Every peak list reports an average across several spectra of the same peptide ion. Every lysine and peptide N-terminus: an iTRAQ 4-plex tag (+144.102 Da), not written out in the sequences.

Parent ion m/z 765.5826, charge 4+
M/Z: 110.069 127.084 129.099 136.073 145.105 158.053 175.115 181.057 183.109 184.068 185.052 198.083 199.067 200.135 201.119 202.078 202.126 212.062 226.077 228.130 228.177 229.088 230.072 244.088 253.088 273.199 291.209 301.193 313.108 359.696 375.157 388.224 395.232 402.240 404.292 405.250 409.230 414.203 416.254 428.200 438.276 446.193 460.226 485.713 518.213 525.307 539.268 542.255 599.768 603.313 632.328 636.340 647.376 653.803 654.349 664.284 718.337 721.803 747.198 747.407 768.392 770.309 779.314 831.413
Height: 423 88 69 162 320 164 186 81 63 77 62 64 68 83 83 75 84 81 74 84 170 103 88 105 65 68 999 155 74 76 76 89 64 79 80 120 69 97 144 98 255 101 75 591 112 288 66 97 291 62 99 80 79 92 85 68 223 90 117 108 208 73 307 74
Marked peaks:
mz,ion
110.069,imm(H)
145.105,whole tag
200.135,NI-CO internal
202.078,ND-CO internal
202.126,b1+
226.077,NE-H2O internal
228.130,NI internal
230.072,ND internal
244.088,NE internal
253.088,DH internal
273.199,a2+
291.209,y1+
301.193,b2+
388.224,b3+
428.200,b7++
438.276,y2+
485.713,b8++
525.307,y3+
542.255,b9++
599.768,b10++
603.313,b5+
636.340,y4-H2O+
654.349,y4+
664.284,b11++
718.337,b6+
721.803,b12++
768.392,y5+
770.309,b13-H2O++
779.314,b13++
Peptide: GVSTNDHDLDEDDMNM(ox)DNINESFK
Match probability: 50%
Could also be: GVSTNDHDLDEDDM(ox)NMDNINESFK (confidence 45%)
Too few site-determining ions to place the modification firmly.

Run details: Material from Plasmodium falciparum was analysed. Fragmentation = HCD.